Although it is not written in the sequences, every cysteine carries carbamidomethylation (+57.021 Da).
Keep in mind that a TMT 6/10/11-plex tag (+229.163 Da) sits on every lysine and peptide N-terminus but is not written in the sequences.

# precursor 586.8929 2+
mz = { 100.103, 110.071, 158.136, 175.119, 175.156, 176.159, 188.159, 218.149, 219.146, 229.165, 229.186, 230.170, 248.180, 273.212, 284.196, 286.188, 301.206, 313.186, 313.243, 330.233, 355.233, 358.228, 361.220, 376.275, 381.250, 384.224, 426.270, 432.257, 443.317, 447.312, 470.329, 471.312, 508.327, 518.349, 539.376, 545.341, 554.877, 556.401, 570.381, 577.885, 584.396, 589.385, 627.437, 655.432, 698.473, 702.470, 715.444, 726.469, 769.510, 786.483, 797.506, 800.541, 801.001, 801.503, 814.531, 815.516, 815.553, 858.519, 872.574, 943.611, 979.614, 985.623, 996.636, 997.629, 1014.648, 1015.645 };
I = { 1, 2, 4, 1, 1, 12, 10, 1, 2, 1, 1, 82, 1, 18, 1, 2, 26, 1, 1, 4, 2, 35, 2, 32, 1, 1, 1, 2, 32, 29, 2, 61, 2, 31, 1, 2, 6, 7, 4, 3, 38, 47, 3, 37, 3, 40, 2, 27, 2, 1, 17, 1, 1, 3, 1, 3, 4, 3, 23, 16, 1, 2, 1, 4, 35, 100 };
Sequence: AGIIAAAK
Reliability: high, 99%
PTMs: only the fixed ones
Elemental formula: C48[13C]8H99N11[15N]2O13
Bond coverage: 7 of 7
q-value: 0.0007
Assignments: 230.170 intact tag, 273.212 a1, 284.196 GII internal, 301.206 b1, 330.233 a2, 355.233 GIIA internal, 358.228 b2, 376.275 y1, 443.317 a3, 447.312 y2, 471.312 b3, 518.349 y3, 556.401 a4, 577.885 p-H2O++, 584.396 b4, 589.385 y4, 627.437 a5, 655.432 b5, 698.473 a6, 702.470 y5, 726.469 b6, 769.510 a7, 797.506 b7, 815.553 y6, 872.574 y7

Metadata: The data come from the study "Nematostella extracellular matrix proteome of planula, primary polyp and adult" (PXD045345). Organism: Nematostella vectensis. Sample details: material: decellularized mesoglea (extracellular matrix). For digestion, trypsin was used. Instrument = Q Exactive.